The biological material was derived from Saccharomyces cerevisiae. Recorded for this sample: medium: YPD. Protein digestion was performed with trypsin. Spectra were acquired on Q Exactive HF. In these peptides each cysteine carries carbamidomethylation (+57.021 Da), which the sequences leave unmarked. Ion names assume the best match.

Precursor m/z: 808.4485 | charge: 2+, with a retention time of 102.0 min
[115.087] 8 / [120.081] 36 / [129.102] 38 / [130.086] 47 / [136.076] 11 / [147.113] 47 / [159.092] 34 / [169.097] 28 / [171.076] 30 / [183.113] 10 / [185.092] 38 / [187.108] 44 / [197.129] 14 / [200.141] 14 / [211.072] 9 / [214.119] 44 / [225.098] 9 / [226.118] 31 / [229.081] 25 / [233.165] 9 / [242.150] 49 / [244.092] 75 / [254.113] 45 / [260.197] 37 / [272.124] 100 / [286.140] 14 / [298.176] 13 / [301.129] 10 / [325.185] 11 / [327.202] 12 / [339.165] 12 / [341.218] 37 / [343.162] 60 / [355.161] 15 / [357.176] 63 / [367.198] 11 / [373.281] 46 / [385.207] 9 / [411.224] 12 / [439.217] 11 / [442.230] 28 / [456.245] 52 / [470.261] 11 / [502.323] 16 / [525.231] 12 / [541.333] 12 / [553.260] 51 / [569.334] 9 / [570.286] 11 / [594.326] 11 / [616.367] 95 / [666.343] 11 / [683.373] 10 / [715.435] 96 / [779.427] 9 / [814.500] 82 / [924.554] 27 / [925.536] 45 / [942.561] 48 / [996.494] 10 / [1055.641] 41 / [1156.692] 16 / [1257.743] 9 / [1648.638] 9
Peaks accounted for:
- y1, 147.113
- y2, 260.197
- y3, 373.281
- y4, 502.323
- y5, 616.367
- y6, 715.435
- y7, 814.500
- y8, 942.561
- y9, 1055.641
- y10, 1156.692
- y11, 1257.743
- b3, 272.124
- y1-H2O, 129.102
- y1-NH3, 130.086
- y8-H2O, 924.554
- y8-NH3, 925.536
- b3-H2O, 254.113
- internal VS-H2O, 169.097
- internal VS, 187.108
- internal VN, 214.119
- internal LQ, 242.150
- internal NE, 244.092
- internal QVV, 327.202
- internal NEL-H2O, 339.165
- internal LQV, 341.218
- internal VNE, 343.162
- internal NEL, 357.176
- internal VVNE, 442.230
- internal VNEL, 456.245
- internal NELL, 470.261
Call: GDVSTTLQVVNELLK
Confidence in the match: confident
Lower-ranked matches: none
Formula: C70H122N18O25 | Precursor error: -0.3 ppm | Share of listed intensity explained: 71% | Bond coverage: 12 of 14 | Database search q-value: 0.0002 | Order taken from the database: G1-V3